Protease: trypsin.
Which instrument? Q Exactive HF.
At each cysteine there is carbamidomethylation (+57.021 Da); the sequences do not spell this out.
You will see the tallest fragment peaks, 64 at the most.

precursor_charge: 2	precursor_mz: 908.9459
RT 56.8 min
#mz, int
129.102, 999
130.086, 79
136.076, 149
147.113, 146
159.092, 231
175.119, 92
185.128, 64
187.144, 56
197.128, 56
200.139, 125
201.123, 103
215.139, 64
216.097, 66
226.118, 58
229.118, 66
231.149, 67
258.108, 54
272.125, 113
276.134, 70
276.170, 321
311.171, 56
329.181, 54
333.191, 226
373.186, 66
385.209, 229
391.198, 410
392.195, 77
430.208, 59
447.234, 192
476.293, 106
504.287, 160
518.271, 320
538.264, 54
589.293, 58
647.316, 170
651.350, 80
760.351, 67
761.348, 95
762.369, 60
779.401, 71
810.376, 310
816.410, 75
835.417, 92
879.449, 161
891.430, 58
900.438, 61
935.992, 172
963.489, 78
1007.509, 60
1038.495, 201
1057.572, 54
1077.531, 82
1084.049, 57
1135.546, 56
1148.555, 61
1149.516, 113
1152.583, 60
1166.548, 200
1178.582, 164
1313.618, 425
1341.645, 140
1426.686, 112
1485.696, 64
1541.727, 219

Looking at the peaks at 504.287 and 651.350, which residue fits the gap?
The residue mass of phenylalanine (F) is 147.068, which matches the gap of 147.063.

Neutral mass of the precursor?
1815.877 Da; that is (m/z − 1.00728) times 2.

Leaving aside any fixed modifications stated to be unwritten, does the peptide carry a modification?
The answer is no.

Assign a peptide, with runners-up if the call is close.
1) FKDIFQEVYEANWK - firm, 99%

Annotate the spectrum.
[(147.113, "y_1 +K"), (333.191, "y_2 +W"), (447.234, "y_3 +N"), (518.271, "y_4 +A"), (647.316, "y_5 +E"), (810.376, "y_6 +Y"), (1038.495, "y_8 +EV"), (1166.548, "y_9 +Q"), (1313.618, "y_10 +F"), (1426.686, "y_11 +I"), (1541.727, "y_12 +D"), (835.417, "y_13++ +K"), (276.170, "b_2 +FK"), (391.198, "b_3 +D"), (504.287, "b_4 +I"), (651.350, "b_5 +F"), (779.401, "b_6 +Q"), (1007.509, "b_8 +EV"), (129.102, "y_1-H2O"), (130.086, "y_1-NH3"), (430.208, "y_3-NH3"), (1149.516, "y_9-NH3"), (373.186, "b_3-H2O"), (891.430, "b_7-NH3"), (1152.583, "b_9-H2O"), (900.438, "precursor-NH3++"), (201.123, "int(DI-CO)"), (229.118, "int(DI)"), (258.108, "int(QE)"), (276.134, "int(FQ)"), (136.076, "immonium Y"), (159.092, "immonium W")]